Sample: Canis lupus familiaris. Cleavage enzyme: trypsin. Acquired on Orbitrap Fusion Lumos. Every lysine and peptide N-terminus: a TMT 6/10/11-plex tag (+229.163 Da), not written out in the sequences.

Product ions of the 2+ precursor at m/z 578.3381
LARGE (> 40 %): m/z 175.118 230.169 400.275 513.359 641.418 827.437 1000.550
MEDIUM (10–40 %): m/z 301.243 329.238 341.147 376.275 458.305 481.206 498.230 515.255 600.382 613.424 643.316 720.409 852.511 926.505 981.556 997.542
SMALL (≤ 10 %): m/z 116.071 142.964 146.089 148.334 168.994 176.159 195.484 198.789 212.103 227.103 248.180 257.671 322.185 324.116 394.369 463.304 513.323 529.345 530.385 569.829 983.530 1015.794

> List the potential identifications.
1. VAIQPNER | 99%

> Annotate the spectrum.
mz,ion
230.169,tag ion
641.418,b4
513.359,b3
400.275,b2
827.437,y7
175.118,y1
329.238,b1
301.243,a1
498.230,y4-NH3
515.255,y4
981.556,b7
341.147,internal PNE
852.511,b6
613.424,a4
643.316,y5
569.829,p-NH3²⁺
212.103,internal PN

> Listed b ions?
b1, b2, b3, b4, b6 and b7.

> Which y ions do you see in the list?
y1, y4, y5 and y7.